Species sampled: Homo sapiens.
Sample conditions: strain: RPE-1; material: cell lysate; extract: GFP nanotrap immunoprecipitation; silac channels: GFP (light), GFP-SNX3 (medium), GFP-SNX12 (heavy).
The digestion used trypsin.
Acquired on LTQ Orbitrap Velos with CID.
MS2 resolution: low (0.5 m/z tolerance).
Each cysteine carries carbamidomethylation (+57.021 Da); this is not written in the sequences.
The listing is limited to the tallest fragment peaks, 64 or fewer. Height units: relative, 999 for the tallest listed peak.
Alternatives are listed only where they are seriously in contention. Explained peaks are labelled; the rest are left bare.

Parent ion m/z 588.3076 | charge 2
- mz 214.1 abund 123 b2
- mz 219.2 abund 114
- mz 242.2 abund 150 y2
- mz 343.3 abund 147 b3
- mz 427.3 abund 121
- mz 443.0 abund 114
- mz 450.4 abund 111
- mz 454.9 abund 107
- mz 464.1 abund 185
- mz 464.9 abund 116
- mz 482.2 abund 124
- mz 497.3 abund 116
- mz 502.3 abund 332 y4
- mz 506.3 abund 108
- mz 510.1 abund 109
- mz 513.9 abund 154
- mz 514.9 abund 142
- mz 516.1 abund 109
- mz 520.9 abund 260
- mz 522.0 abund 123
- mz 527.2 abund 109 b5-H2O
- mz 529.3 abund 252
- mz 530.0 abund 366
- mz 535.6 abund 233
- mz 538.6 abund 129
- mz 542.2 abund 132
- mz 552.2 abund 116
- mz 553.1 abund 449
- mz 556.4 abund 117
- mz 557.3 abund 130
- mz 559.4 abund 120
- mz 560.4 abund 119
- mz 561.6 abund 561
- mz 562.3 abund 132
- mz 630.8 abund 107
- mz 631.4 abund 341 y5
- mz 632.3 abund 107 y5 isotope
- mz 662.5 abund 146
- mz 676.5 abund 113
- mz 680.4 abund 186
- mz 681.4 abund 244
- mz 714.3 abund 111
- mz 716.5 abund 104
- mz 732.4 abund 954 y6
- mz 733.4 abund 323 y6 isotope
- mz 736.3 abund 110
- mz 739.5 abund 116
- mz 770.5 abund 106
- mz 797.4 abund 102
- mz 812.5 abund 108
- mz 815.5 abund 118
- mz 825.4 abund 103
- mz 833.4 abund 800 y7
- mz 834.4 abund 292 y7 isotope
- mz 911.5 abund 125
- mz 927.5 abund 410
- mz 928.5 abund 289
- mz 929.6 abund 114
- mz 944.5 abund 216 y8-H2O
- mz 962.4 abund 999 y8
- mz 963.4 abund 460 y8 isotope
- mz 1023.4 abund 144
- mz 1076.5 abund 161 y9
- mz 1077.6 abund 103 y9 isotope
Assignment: VNETTEFLSK[Label:13C(6)15N(2)], 99%
Modifications: a heavy SILAC label on K10
Molecular formula: C45[13C]6H82N10[15N]2O19
Calculated monoisotopic mass: 1174.5961 Da
Precursor mass error: +3.8 ppm
Share of listed intensity explained: 42%
Source protein: Protein mono-ADP-ribosyltransferase PARP4 (PARP4, Q9UKK3)